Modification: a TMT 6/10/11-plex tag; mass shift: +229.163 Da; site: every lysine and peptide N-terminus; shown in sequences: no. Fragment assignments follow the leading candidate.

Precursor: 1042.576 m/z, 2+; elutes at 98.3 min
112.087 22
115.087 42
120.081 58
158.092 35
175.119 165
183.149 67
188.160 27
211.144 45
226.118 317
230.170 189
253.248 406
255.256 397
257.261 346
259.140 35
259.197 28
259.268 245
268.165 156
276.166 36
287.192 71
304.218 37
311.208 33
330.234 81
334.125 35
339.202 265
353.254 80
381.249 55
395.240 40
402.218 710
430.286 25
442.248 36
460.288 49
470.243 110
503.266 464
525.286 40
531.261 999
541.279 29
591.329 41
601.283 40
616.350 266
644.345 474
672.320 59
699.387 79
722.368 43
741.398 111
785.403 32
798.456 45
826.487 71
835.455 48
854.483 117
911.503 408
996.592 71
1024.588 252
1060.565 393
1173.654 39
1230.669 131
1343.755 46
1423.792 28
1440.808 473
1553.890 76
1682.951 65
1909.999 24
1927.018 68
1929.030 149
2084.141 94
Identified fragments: 112.09 R-NH3 immonium, 158.09 y1-NH3, 175.12 y1, 183.15 int. LP-CO, 211.14 int. LP, 226.12 int. PQ, 230.17 cleaved tag, 259.14 y2-NH3, 259.20 a1, 268.17 int. PLG, 276.17 y2, 287.19 b1, 334.13 int. MMA, 339.20 int. IPQ, 381.25 int. LPLG, 402.22 b2, 460.29 y4, 470.24 int. PQLM, 503.27 a3, 531.26 b3, 591.33 y5, 601.28 int. PQLMM, 616.35 a4, 644.35 b4, 672.32 int. PQLMMA, 722.37 y6, 741.40 b5, 826.49 a6, 835.46 y7, 854.48 b6, 911.50 b7, 996.59 a8, 1024.59 b8, 1060.57 y9, 1173.65 y10, 1230.67 y11, 1343.76 y12, 1423.79 y13-NH3, 1440.81 y13, 1553.89 y14, 2084.14 precursor
Peptide matches:
1. GDELPLGIPQLMMALTR	0.99
Mods: only the fixed ones
Molecular formula: C89[13C]4H159N22[15N]O26S2
Monoisotopic mass: 2083.1373 Da
Cleavages seen: 14 of 16
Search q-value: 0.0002
Source protein: Oil body-associated protein 1A (KIW84_052913, A0A9D4WRN6)
Neutral mass: 2083.137 Da
Residues whose order the peaks leave open: P9-Q10, A14-L15

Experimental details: The biological source of the sample is Lathyrus oleraceus subsp. oleraceus. Recorded for this sample: material: seed protein isolate. Protease used: trypsin. Source instrument: Q Exactive.